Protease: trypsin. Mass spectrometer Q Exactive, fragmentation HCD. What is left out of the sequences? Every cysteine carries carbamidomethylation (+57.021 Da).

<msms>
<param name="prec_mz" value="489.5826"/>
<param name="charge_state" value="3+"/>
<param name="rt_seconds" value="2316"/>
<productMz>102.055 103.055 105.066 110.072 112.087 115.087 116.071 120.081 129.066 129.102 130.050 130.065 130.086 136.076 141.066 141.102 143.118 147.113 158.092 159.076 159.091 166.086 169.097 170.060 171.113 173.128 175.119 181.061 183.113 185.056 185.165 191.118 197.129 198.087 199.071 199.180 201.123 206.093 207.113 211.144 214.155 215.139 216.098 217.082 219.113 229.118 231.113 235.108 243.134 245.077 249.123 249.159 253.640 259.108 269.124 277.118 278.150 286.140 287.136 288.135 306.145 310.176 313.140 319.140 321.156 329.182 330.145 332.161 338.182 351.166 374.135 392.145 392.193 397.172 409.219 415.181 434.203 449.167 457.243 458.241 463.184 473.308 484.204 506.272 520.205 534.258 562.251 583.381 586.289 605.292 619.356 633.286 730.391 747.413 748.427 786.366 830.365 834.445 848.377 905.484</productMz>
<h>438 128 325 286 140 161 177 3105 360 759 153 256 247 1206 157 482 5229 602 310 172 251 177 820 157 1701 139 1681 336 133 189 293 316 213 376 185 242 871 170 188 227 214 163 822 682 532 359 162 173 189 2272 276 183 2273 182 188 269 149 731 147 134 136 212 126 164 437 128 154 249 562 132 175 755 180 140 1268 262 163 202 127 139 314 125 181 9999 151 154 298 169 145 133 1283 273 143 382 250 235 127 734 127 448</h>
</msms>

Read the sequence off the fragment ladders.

From precursor m/z 489.5826 and charge 3+, the neutral mass comes to 1465.726 Da.

y fragments, read from the C-terminus, starting with one water and one proton (19.018):
y1 175.119: +156.101 = R
y2 338.182: +163.063 = Y
y3 409.219: +71.037 = A
y4 506.272: +97.053 = P
y5 619.356: +113.084 = L/I
y6 747.413: +128.057 = Q
y7 834.445: +87.032 = S
y8 905.484: +71.039 = A
Difference between MH+ and the last y ion: 561.25 = residues left unassigned

b series, reading in from the N-terminus, initial value a proton (1.007):
b2 171.113: +170.106 = a gap, perhaps A + V, or G + L/I
b3 286.140: +115.027 = D
b4 415.181: +129.041 = E
b5 562.251: +147.070 = F
b6 633.286: +71.035 = A
b8 848.377: +215.091 = a gap, perhaps N + T, or Q + S

Putting the steps together: [170.106 Da]DEFASQLPAYR. This is not a full sequence. L is written for L/I.

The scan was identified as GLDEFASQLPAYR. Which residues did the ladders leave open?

The gap of 170.106 is GL, calculated 170.106.
Its calculated mass is 1465.720 Da, and the precursor gives 1465.726.

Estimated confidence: firm
Peak identities:
* 175.119 = y1
* 338.182 = y2
* 409.219 = y3
* 506.272 = y4
* 253.640 = y4^2+
* 619.356 = y5
* 747.413 = y6
* 834.445 = y7
* 905.484 = y8
* 171.113 = b2
* 286.140 = b3
* 415.181 = b4
* 562.251 = b5
* 633.286 = b6
* 848.377 = b8
* 158.092 = y1-NH3
* 321.156 = y2-NH3
* 392.193 = y3-NH3
* 730.391 = y6-NH3
* 397.172 = b4-H2O
* 830.365 = b8-H2O
* 143.118 = a2
* 534.258 = a5
* 605.292 = a6
* 141.066 = int(AS-H2O)
* 141.102 = int(PA-CO)
* 159.076 = int(AS)
* 169.097 = int(PA)
* 191.118 = int(FA-CO)
* 198.087 = int(SQ-H2O)
* 201.123 = int(LD-CO)
* 207.113 = int(AY-CO)
* 211.144 = int(LP)
* 216.098 = int(SQ)
* 217.082 = int(DE-CO)
* 219.113 = int(FA)
* 229.118 = int(LD)
* 235.108 = int(AY)
* 245.077 = int(DE)
* 249.123 = int(EF-CO)
* 259.108 = int(EF-H2O)
* 269.124 = int(ASQ-H2O)
* 277.118 = int(EF)
* 287.136 = int(ASQ)
* 288.135 = int(FAS-H2O)
* 306.145 = int(FAS)
* 329.182 = int(SQL)
* 332.161 = int(PAY)
* 374.135 = int(DEF-H2O)
* 392.145 = int(DEF)
* 434.203 = int(FASQ)
* 463.184 = int(DEFA)
* 102.055 = imm(E)
* 112.087 = imm(R-NH3)
* 120.081 = imm(F)
* 136.076 = imm(Y)